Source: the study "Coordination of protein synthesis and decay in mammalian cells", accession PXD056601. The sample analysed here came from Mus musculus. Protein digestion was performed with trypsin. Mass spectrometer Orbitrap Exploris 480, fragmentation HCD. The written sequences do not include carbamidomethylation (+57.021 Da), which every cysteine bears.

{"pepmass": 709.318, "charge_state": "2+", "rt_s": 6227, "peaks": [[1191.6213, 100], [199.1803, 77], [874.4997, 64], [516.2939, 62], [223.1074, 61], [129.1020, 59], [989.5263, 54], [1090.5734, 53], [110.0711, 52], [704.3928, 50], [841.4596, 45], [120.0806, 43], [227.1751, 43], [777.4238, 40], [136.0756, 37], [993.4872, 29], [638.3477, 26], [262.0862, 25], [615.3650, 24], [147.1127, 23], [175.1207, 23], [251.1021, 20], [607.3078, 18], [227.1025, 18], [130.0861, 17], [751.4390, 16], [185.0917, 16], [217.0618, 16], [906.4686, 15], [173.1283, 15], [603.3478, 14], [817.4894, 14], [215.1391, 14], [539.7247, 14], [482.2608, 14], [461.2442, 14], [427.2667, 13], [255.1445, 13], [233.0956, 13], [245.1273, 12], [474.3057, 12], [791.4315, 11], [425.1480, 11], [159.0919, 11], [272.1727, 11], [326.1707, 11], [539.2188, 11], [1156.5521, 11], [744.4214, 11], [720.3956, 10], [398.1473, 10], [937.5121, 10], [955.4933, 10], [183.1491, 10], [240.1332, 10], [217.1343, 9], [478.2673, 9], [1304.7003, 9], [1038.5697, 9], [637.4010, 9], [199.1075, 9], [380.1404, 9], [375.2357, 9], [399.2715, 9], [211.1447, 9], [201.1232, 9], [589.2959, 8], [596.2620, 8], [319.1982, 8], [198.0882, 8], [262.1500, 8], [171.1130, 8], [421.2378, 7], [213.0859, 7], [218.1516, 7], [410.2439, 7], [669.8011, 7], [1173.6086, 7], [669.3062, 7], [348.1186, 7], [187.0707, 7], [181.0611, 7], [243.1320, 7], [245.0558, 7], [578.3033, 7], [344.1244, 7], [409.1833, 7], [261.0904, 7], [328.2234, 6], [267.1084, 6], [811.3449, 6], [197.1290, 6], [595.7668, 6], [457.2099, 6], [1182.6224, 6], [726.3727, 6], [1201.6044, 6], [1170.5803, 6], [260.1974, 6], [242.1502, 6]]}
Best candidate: M(+15.99)NYSDAIEW(+31.99)LK (high, 90%)
Calculated monoisotopic mass: 1416.6231 Da; Share of listed intensity explained: 19%; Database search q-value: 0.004; Protein: Asparagine--tRNA ligase, cytoplasmic (Nars1, Q8BP47); Position in protein: 402-412; Taxon: Mus musculus; Observed mass: 1416.621 Da; Order not shown by the fragments: M1-N2
Fragment annotation:
129.1020 y1-H2O
130.0861 y1-NH3
136.0756 Imm-Y
147.1127 y1
159.0919 Imm-W
198.0882 b2-CH4SO
245.0558 b2-NH3
260.1974 y2
262.0862 b2
425.1480 b3
461.2442 y3-NH3
478.2673 y3
589.2959 y4-H2O
607.3078 y4
720.3956 y5
791.4315 y6
811.3449 b7
906.4686 y7
993.4872 y8
1156.5521 y9